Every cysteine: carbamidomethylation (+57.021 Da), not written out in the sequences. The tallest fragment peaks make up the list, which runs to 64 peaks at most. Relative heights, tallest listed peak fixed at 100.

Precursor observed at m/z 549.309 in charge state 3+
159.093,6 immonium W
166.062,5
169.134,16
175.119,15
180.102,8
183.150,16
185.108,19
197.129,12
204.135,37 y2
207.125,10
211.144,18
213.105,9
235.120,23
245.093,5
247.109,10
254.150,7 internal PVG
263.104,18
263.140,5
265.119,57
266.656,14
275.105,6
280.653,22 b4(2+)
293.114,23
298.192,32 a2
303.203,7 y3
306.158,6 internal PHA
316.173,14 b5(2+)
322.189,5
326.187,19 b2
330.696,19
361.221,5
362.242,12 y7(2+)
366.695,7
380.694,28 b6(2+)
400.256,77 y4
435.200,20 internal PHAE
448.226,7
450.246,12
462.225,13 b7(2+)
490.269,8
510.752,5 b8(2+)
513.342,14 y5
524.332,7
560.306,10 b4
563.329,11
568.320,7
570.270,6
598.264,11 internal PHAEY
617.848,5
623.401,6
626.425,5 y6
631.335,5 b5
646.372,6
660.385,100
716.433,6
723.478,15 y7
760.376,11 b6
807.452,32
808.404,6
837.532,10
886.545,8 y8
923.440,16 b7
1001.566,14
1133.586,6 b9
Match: [Delta:H(2)C(2)]-IWPHAEYPLIPVGK
Probability correct: 80%
Next best: none found
Measured neutral mass: 1644.905 Da

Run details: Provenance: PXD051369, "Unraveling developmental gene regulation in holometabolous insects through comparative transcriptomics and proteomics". Sampled organism(s): Bombyx mori. Conditions of this sample: material: whole animal; time: pupa, day 3 post-pupation; stage: pupa. Enzyme used for proteolysis: trypsin. Mass spectrometer Orbitrap Exploris 480, fragmentation HCD.